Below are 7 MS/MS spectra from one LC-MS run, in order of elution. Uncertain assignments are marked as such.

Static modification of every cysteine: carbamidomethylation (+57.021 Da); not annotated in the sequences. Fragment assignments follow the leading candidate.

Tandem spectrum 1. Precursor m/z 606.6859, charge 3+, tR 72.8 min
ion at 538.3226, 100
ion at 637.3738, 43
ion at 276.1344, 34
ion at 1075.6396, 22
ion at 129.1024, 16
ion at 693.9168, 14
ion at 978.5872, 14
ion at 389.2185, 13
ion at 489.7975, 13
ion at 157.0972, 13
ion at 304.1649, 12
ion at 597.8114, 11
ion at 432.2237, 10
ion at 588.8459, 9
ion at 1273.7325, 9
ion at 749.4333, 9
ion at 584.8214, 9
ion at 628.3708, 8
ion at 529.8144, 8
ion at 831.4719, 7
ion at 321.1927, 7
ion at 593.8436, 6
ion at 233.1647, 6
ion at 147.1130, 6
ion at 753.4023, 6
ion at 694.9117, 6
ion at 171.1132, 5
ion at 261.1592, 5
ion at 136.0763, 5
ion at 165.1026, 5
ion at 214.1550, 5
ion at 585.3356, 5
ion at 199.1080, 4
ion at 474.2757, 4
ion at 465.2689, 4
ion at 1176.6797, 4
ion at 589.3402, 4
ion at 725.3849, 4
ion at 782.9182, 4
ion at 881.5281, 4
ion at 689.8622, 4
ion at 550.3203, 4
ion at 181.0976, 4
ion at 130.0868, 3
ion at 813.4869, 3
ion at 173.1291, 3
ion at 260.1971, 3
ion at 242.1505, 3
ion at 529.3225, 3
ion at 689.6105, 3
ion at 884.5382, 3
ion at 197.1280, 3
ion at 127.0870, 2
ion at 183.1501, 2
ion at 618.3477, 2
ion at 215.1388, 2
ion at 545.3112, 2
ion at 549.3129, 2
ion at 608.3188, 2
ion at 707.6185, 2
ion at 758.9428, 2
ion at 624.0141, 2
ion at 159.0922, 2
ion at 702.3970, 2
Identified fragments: 147.1130 -> y1 +K, 260.1971 -> y2 +L, 881.5281 -> y7, 978.5872 -> y8 +P, 489.7975 -> y8²⁺, 1075.6396 -> y9 +P, 538.3226 -> y9²⁺, 1176.6797 -> y10 +T, 588.8459 -> y10²⁺, 1273.7325 -> y11 +P, 637.3738 -> y11²⁺, 693.9168 -> y12²⁺ +L, 831.4719 -> y14²⁺ +FQ, 157.0972 -> b1 +(carb)-L, 304.1649 -> b2 +F, 432.2237 -> b3 +Q, 545.3112 -> b4 +L, 130.0868 -> y1-NH3, 529.3225 -> y9-H2O²⁺, 529.8144 -> y9-NH3²⁺, 628.3708 -> y11-H2O²⁺, 749.4333 -> y13-NH3²⁺, 129.1024 -> a1, 171.1132 -> PT-CO internal, 181.0976 -> PT-H2O internal, 199.1080 -> PT internal, 214.1550 -> QL-CO internal, 242.1505 -> QL internal, 276.1344 -> FQ internal, 389.2185 -> FQL internal
Sequence: (carb)-LFQLPTPPLSRHQLK, 99%
Modifications: carbamylation on the N-terminus
Calculated monoisotopic mass: 1817.0312 Da
Precursor mass error: +2.6 ppm

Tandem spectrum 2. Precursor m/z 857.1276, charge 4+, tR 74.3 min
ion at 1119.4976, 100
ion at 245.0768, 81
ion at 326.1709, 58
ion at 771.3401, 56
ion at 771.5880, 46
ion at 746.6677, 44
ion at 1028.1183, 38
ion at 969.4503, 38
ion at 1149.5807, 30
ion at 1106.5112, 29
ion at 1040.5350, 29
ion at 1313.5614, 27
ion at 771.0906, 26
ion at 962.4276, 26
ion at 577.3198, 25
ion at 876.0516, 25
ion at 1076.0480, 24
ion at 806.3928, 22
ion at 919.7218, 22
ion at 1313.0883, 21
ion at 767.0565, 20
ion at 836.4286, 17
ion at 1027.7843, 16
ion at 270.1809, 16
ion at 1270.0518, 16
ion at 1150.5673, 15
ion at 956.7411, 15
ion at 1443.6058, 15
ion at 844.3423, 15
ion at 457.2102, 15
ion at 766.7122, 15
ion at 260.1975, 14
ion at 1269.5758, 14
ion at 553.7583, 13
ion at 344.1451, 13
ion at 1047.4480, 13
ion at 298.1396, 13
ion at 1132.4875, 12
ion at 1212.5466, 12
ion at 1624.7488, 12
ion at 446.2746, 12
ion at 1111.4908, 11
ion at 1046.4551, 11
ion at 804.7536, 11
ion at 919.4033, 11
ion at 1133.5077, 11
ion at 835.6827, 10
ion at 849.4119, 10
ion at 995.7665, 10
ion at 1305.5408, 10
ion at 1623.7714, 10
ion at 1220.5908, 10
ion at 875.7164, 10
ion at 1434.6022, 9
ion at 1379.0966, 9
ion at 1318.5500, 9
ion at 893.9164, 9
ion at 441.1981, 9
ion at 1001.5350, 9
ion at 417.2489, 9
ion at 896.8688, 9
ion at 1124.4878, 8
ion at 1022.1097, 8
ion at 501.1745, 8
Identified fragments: 260.1975 -> y2 +LK, 446.2746 -> y3 +W, 577.3198 -> y4 +M, 806.3928 -> y6 +ND, 969.4503 -> y7 +Y, 1106.5112 -> y8 +H, 553.7583 -> y8²⁺, 1623.7714 -> y12, 893.9164 -> y13²⁺ +Y, 1119.4976 -> y17²⁺, 746.6677 -> y17³⁺, 1212.5466 -> y19²⁺ +GE, 1270.0518 -> y20²⁺ +N(deam), 1313.5614 -> y21²⁺ +S, 876.0516 -> y21³⁺, 1379.0966 -> y22²⁺ +M, 919.7218 -> y22³⁺, 1443.6058 -> y23²⁺ +E, 995.7665 -> y24³⁺ +V, 1028.1183 -> y25³⁺ +P, 771.3401 -> y25⁴⁺, 245.0768 -> b2 +ED, 344.1451 -> b3 +V, 441.1981 -> b4 +P, 1434.6022 -> y23-H2O²⁺, 326.1709 -> PVE internal, 457.2102 -> PVEM internal, 771.5880 -> y25⁴⁺ iso1
Sequence: EDVPVEMSN(deam)GEPGCHYFEQLHYNDMWLK, 85%; EDVPVEMSNGEPGCHYFEQLHYNDMWLK isolated at M+1, 5%
The 1 Da shift has two readings: isotope or deamidation.
Modifications: deamidation on N9
Calculated monoisotopic mass: 3424.4475 Da
Precursor mass error: +9.9 ppm

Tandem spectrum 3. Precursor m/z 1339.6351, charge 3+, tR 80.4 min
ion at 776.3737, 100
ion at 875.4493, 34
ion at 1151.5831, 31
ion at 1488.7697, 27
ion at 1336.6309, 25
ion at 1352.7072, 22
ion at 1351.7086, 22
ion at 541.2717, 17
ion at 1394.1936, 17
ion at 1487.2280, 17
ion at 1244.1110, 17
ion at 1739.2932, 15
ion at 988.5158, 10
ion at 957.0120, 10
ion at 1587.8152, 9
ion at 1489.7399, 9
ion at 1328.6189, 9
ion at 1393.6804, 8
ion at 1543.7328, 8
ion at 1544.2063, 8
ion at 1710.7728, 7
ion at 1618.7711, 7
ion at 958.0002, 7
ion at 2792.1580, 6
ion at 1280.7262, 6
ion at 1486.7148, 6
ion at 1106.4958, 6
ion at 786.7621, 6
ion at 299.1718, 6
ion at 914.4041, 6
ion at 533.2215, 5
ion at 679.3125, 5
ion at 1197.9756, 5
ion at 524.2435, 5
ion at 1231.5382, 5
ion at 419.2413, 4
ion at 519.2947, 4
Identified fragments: 679.3125 -> y5, 776.3737 -> y6 +P, 875.4493 -> y7 +V, 988.5158 -> y8 +I, 1151.5831 -> y9 +Y, 1351.7086 -> y11 +SI, 1488.7697 -> y12 +H, 1587.8152 -> y13 +V, 957.0120 -> y16²⁺ +PLD, 1336.6309 -> y23²⁺, 299.1718 -> b3 +LNA, 541.2717 -> b5 +NQ, 1231.5382 -> b12, 524.2435 -> b5-NH3, 914.4041 -> b9-NH3, 1352.7072 -> y11 iso1
Sequence: LNANQGGFENGEIGESEENNPLDVHSIYIVPFQCPK isolated at M+1, 50%; LNANQGGFENGEIGESEENN(deam)PLDVHSIYIVPFQCPK, 20%; LNANQGGFENGEIGESEEN(deam)NPLDVHSIYIVPFQCPK, 15%

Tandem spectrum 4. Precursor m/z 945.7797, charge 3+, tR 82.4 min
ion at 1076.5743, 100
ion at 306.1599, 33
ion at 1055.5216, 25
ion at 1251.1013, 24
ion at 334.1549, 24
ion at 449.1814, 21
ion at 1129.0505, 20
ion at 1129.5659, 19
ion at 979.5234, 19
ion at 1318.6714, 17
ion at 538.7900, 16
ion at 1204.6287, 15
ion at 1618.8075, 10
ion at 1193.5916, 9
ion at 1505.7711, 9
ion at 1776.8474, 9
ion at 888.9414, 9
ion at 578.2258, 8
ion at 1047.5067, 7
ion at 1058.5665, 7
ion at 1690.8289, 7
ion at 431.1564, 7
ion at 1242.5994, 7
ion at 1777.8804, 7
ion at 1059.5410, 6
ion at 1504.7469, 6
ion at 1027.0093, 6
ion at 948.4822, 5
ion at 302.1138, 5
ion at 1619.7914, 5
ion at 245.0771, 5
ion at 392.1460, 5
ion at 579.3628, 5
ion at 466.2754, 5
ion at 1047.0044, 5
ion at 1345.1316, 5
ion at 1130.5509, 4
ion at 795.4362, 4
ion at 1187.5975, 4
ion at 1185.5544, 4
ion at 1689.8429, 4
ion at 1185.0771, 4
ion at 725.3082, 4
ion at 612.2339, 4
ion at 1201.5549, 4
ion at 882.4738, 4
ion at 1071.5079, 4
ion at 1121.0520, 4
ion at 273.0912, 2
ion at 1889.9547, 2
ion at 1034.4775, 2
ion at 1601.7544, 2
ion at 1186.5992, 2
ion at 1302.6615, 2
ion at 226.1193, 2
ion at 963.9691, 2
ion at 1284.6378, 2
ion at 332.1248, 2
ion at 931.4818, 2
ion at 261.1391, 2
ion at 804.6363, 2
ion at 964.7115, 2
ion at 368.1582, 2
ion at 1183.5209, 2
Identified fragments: 466.2754 -> y3 +RYK, 579.3628 -> y4 +L, 795.4362 -> y6 +SE, 882.4738 -> y7 +S, 979.5234 -> y8 +P, 1076.5743 -> y9 +P, 538.7900 -> y9²⁺, 1204.6287 -> y10 +Q, 1318.6714 -> y11 +N, 1504.7469 -> y12 +W, 1618.8075 -> y13 +N, 1689.8429 -> y14 +A, 1776.8474 -> y15 +S, 888.9414 -> y15²⁺, 1889.9547 -> y16 +L, 1027.0093 -> y17²⁺ +Y, 1055.5216 -> y18²⁺ +G, 1129.0505 -> y19²⁺ +F, 1193.5916 -> y20²⁺ +E, 1251.1013 -> y21²⁺ +D, 334.1549 -> b2 +FW, 449.1814 -> b3 +D, 578.2258 -> b4 +E, 1058.5665 -> y9-H2O, 1059.5410 -> y9-NH3, 1186.5992 -> y10-H2O, 1187.5975 -> y10-NH3, 1601.7544 -> y13-NH3, 1047.0044 -> y18-NH3²⁺, 1185.0771 -> y20-NH3²⁺, 1242.5994 -> y21-NH3²⁺, 306.1599 -> a2, 226.1193 -> QP internal, 245.0771 -> DE internal, 302.1138 -> WD internal, 368.1582 -> FGY internal, 392.1460 -> DEF internal, 431.1564 -> WDE internal, 1047.5067 -> y18-NH3²⁺ iso1
Sequence: FWDEFGYLSANWNQPPSSELRYK isolated at M+1, 90%
Modifications: none
Calculated monoisotopic mass: 2833.3136 Da

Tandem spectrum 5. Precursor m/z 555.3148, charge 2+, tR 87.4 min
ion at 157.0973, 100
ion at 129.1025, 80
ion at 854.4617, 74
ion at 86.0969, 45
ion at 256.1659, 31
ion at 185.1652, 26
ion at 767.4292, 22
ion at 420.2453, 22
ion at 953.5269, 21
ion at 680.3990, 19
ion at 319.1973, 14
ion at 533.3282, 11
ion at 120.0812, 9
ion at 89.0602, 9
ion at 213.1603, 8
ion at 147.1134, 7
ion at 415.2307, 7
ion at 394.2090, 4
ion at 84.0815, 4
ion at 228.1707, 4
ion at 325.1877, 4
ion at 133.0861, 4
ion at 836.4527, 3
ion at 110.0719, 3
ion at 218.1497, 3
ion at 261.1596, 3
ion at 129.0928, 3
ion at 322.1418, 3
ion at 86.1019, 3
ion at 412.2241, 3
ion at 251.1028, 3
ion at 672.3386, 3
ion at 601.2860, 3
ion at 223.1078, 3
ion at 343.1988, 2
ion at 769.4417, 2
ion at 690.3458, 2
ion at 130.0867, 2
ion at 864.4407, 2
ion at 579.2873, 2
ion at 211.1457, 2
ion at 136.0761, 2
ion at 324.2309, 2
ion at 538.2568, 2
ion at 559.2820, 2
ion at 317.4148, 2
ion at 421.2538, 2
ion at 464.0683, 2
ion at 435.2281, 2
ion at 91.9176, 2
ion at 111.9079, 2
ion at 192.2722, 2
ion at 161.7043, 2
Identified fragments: 147.1134 -> y1 +K, 218.1497 -> y2 +A, 319.1973 -> y3 +T, 420.2453 -> y4 +T, 533.3282 -> y5 +L, 680.3990 -> y6 +F, 767.4292 -> y7 +S, 854.4617 -> y8 +S, 953.5269 -> y9 +V, 157.0973 -> b1 +(carb)-L, 256.1659 -> b2 +V, 343.1988 -> b3 +S, 130.0867 -> y1-NH3, 836.4527 -> y8-H2O, 325.1877 -> b3-H2O, 559.2820 -> b5-H2O, 129.1025 -> a1, 228.1707 -> a2, 261.1596 -> FL internal, 322.1418 -> SSF internal, 84.0815 -> K-NH3 immonium, 86.0969 -> L/I immonium, 120.0812 -> F immonium
Sequence: (carb)-LVSSFLTTAK, 99%
Modifications: carbamylation on the N-terminus
Calculated monoisotopic mass: 1108.6128 Da
Precursor mass error: +2.0 ppm

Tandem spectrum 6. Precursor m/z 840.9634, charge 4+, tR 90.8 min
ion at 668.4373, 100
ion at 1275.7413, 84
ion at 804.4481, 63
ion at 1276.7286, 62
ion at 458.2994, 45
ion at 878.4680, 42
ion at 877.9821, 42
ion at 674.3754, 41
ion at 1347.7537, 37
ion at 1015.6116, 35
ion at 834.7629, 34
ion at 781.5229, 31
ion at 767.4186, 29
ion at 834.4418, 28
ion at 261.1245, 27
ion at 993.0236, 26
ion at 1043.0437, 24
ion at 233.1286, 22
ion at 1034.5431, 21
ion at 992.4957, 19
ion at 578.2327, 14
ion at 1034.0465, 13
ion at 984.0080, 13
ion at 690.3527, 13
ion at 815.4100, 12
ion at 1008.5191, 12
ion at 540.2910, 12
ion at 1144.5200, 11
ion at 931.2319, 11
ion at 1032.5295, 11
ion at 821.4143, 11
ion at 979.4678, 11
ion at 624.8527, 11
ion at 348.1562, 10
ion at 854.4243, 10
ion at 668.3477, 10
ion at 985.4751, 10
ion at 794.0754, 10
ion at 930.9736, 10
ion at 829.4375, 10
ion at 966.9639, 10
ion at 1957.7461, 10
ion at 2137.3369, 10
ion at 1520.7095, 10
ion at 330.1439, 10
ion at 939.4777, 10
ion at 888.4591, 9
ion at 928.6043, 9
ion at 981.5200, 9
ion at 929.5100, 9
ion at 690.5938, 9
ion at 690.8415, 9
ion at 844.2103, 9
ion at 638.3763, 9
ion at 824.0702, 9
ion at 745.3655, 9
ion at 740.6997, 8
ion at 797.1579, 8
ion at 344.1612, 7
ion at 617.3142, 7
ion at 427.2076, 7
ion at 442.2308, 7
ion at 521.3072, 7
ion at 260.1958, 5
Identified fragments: 260.1958 -> y2 +IK, 458.2994 -> y4 +PT, 668.4373 -> y6 +PL, 781.5229 -> y7 +L, 928.6043 -> y8 +F, 1015.6116 -> y9 +S, 1275.7413 -> y11 +PY, 638.3763 -> y11²⁺, 427.2076 -> b4, 540.2910 -> b5 +L, 668.3477 -> b6 +Q, 767.4186 -> b7 +V, 624.8527 -> b11²⁺, 1347.7537 -> b12 +V, 674.3754 -> b12²⁺, 804.4481 -> b14²⁺ +PY, 877.9821 -> b15²⁺ +F, 1043.0437 -> b18²⁺ +TQT, 984.0080 -> b17-NH3²⁺, 1034.0465 -> b18-H2O²⁺, 1034.5431 -> b18-NH3²⁺, 233.1286 -> PY-CO internal, 261.1245 -> PY internal, 330.1439 -> PYS-H2O internal, 348.1562 -> PYS internal
Sequence: AFAHLQVPERVVPYFTQTPYSFLPLPTIK isolated at M+1, 90%
Modifications: none
Calculated monoisotopic mass: 3358.8118 Da

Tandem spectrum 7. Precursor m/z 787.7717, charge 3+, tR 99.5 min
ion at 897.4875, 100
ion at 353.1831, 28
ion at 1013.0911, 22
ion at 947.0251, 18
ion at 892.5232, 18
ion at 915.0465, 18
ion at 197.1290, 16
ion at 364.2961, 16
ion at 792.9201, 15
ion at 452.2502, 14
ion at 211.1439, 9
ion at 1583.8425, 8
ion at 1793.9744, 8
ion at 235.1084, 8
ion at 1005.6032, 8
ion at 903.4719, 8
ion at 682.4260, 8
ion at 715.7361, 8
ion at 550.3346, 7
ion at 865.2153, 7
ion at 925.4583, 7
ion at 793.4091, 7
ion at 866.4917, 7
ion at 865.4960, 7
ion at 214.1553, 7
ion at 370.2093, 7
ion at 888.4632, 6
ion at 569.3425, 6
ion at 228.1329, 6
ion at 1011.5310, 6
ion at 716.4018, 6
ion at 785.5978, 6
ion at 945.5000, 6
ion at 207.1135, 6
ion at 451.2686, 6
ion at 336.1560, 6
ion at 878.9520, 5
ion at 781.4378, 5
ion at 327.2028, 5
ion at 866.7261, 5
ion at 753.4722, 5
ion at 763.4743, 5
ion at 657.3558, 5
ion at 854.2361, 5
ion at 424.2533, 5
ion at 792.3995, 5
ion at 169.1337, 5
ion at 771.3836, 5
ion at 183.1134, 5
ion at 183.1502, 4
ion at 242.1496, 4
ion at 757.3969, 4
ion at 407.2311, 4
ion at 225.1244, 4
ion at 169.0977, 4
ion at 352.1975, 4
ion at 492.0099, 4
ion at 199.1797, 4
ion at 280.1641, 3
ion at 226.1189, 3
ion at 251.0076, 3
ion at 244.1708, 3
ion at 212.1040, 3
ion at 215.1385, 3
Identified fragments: 763.4743 -> y6, 892.5232 -> y7 +E, 1005.6032 -> y8 +I, 1583.8425 -> y13, 1793.9744 -> y15 +PL, 897.4875 -> y15²⁺, 947.0251 -> y16²⁺ +V, 242.1496 -> b2 +QL, 370.2093 -> b3 +Q, 888.4632 -> y15-H2O²⁺, 225.1244 -> b2-NH3, 352.1975 -> b3-H2O, 353.1831 -> b3-NH3, 451.2686 -> b4-H2O, 452.2502 -> b4-NH3, 550.3346 -> b5-H2O, 214.1553 -> a2, 169.1337 -> VP-CO internal, 183.1502 -> PL-CO internal, 197.1290 -> VP internal, 211.1439 -> PL internal, 228.1329 -> QV internal, 327.2028 -> QVV internal, 424.2533 -> QVVP internal
Sequence: QLQVVPLFGDMQIELARYIK, 90%
Modifications: none
Calculated monoisotopic mass: 2360.2926 Da
Precursor mass error: +0.3 ppm

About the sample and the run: The sample was prepared from Homo sapiens. The sample: strain: U2OS; treatment: untreated; time: 0 h; extract: His10-SUMO-2 conjugate purification (denaturing). Digested with trypsin. Peptides were fragmented with HCD.